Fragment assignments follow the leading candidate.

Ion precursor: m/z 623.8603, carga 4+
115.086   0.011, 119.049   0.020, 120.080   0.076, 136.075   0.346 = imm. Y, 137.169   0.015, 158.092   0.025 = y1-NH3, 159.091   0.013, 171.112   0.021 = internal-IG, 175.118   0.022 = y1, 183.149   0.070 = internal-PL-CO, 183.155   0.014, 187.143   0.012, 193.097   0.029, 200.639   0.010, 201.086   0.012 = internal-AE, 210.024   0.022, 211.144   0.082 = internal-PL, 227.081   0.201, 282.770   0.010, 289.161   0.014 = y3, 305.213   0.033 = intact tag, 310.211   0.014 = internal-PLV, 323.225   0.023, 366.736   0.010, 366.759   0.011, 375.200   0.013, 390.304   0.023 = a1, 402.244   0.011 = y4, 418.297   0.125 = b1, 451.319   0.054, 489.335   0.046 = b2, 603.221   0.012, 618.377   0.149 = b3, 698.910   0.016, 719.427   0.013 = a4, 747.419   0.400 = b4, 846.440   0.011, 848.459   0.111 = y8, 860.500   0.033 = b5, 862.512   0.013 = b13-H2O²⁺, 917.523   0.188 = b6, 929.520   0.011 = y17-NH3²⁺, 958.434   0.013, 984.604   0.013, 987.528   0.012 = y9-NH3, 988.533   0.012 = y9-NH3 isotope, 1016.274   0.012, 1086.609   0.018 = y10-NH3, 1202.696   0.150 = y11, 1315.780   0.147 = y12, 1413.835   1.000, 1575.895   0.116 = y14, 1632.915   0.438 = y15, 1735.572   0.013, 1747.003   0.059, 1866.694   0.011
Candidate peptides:
  [TMTpro]-LAEEIGYPLVVRPSYVLGGR	firm, 99%
Elemental formula: C109[13C]7H187N27[15N]2O31
Monoisotopic mass: 2491.4123 Da
Precursor error: -0.1 ppm
Matched intensity: 61%
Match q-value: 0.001
Measured neutral mass: 2491.412 Da
Order taken from the database: Y7-P8, V10-R12, P13-V16

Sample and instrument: The proteins were cleaved with trypsin. The instrument in this experiment was Orbitrap Exploris 480. Note that fragments of known charge are reported as if singly charged.